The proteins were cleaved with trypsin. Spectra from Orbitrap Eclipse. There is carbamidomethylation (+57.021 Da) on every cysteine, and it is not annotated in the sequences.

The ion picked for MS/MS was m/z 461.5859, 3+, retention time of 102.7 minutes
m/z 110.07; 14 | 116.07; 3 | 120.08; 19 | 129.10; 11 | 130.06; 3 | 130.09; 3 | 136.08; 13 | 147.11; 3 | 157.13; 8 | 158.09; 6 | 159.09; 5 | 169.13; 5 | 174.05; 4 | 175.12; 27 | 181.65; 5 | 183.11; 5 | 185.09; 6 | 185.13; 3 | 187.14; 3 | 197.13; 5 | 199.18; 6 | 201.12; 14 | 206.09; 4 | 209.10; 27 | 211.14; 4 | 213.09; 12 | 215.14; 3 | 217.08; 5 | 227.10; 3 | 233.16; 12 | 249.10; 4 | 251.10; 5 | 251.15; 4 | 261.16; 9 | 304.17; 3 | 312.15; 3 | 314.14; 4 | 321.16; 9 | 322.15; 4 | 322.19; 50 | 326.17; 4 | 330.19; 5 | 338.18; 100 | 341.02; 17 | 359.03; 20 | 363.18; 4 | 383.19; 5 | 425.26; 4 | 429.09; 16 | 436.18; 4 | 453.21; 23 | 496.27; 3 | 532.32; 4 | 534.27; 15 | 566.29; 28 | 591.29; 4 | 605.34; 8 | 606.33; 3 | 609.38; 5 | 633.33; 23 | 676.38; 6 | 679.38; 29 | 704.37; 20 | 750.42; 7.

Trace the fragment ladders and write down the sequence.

The precursor ion (m/z 461.5859, charge 3+) has a neutral mass of 1381.736 Da.

y series, C-terminal end first, starting from the mass of water plus a proton (19.018):
y1 175.12: +156.10 = R
y2 338.18: +163.06 = Y
y3 453.21: +115.03 = D
y4 566.29: +113.08 = L/I
y5 679.38: +113.09 = L/I
y6 750.42: +71.04 = A
Interval from the last y ion to the full peptide (MH+): 632.32 = a stretch of undetermined residues

With a proton (1.007) as the starting point, the b ladder from the N-terminus reads:
b2 209.10: +208.09 = a gap that could be A + H
b3 322.19: +113.09 = L/I
b5 534.27: +212.08 = a gap that could be D + P
b6 633.33: +99.06 = V
b7 704.37: +71.04 = A

Partial sequence: <208.09>L<212.08>VALLDYR. Read L as L or I.

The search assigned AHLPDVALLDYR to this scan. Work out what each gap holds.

208.09: AH, 208.096 by calculation
212.08: PD, 212.080 by calculation
Total: 1381.735 Da calculated, 1381.736 Da from the precursor.

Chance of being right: 99%
Labelled peaks: 110.07 (immonium H), 136.08 (immonium Y), 157.13 (int AL-28), 158.09 (y1-17), 175.12 (y1), 185.09 (int PD-28), 185.13 (int AL), 209.10 (b2), 211.14 (int LP), 213.09 (int PD), 251.15 (int HL), 304.17 (b3-18), 312.15 (int PDV), 321.16 (y2-17), 322.19 (b3), 326.17 (int LPD), 338.18 (y2), 383.19 (int PDVA), 436.18 (y3-17), 453.21 (y3), 496.27 (int PDVAL), 534.27 (b5), 566.29 (y4), 633.33 (b6), 676.38 (a7), 679.38 (y5), 704.37 (b7), 750.42 (y6)